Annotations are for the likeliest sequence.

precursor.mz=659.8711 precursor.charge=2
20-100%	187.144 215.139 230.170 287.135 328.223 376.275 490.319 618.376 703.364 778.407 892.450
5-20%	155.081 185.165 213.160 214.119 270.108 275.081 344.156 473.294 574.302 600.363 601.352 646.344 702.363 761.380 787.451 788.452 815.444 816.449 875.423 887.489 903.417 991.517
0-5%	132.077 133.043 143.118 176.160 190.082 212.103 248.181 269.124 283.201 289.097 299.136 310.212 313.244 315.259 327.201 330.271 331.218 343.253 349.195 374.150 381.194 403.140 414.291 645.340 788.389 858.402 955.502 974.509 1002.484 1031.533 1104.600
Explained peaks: 376.28 y_1, 490.32 y_2, 618.38 y_3, 778.41 y_4, 892.45 y_5, 991.52 y_6, 1104.60 y_7, 215.14 b_2, 328.22 b_3, 473.29 y_2-NH3, 600.36 y_3-H2O, 601.35 y_3-NH3, 761.38 y_4-NH3, 381.19 y_4-NH3++, 875.42 y_5-NH3, 310.21 b_3-H2O, 187.14 a_2, 185.17 int LV-CO, 213.16 int LV, 214.12 int VN, 275.08 int NC(cam), 289.10 int C(cam)Q, 327.20 int LVN, 374.15 int VNC(cam), 403.14 int NC(cam)Q, 133.04 immonium C(cam), 230.17 intact tag
Leading candidate: TLLVNC(cam)QNK(tmt)
Match probability: 0.99
Modified residues: carbamidomethylation on C6 and a TMT 6/10/11-plex tag on K9
Formula: C53[13C]4H100N15[15N]O17S
Monoisotopic mass: 1317.7278 Da
Error: -0.1 ppm
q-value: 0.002
From protein: TBC1 domain family member 15 (TBC1D15, Q8TC07)
Protein positions: 192-200
Observed mass: 1317.728 Da
Order taken from the database: T1-L2

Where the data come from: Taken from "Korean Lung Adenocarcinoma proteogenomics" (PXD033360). The biological source of the sample is Homo sapiens. Recorded for this sample: material: lung tissue; clinical group: never-smoker lung adenocarcinoma without EGFR or ALK alteration; extract: tryptic peptides, high-pH reversed-phase fraction, global proteome; fraction: 15. Protein digestion was performed with trypsin. Instrument: Q Exactive (fragmentation by HCD).